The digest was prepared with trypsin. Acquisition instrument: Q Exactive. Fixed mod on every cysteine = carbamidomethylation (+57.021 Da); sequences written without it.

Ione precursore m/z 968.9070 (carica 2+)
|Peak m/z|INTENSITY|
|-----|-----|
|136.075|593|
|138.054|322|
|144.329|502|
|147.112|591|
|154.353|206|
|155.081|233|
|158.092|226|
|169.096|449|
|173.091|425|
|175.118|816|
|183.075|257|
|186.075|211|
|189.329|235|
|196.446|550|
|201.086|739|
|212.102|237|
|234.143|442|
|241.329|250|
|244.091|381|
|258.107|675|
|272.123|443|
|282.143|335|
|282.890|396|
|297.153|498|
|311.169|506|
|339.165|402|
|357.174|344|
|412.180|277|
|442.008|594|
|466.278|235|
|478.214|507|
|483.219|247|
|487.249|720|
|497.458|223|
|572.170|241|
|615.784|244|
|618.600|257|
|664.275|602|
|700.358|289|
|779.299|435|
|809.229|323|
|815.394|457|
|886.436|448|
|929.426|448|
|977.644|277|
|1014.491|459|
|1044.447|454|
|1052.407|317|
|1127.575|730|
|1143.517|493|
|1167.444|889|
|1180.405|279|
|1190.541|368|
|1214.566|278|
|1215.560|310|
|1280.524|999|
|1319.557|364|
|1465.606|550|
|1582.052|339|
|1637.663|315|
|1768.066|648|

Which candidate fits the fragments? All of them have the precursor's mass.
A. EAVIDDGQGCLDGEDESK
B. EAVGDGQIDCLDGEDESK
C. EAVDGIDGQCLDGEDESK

B, which is EAVGDGQIDCLDGEDESK.

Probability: 0.99
Marked peaks:
ion	m/z
y1 +K	147.112
y2 +S	234.143
y4 +DE	478.214
y6 +GE	664.275
y7 +D	779.299
y9 +CL	1052.407
y10 +D	1167.444
y11 +I	1280.524
y13 +GQ	1465.606
y15 +GD	1637.663
b2 +EA	201.086
b4 +VG	357.174
b2-H2O	183.075
b3-H2O	282.143
b4-H2O	339.165
a2	173.091
internal VGD	272.123